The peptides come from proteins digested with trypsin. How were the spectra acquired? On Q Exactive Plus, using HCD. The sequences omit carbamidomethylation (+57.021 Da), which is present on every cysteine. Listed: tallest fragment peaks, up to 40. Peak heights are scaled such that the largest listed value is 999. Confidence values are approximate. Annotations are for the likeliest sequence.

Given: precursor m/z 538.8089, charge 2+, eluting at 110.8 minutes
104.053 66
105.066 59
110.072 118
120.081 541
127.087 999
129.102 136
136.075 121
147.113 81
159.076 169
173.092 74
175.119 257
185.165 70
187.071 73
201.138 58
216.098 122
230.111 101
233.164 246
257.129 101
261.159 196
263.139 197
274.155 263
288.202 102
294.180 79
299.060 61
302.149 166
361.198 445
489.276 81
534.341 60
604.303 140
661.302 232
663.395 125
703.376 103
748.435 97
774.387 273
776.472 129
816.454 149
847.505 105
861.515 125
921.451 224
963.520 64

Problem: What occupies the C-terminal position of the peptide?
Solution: R, arginine.

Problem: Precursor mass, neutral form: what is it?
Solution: Mass (neutral) 1075.603 Da, computed as (m/z − 1.00728) × 2.

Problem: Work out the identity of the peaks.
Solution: 175.119 y1, 489.276 y5, 604.303 y6, 703.376 y7, 816.454 y8, 963.520 y9, 261.159 b2, 302.149 y3-NH3, 233.164 a2, 120.081 immonium F

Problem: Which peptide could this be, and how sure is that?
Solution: IFLVDAVSGR
Match confidence: 0.99

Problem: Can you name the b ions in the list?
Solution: b2.

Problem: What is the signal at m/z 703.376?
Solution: Ion y7 is the peak at m/z 703.376: the last 7 residues (VDAVSGR), charge 1+.

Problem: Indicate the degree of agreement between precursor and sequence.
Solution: Error +0.6 ppm vs. calculated m/z 538.8086.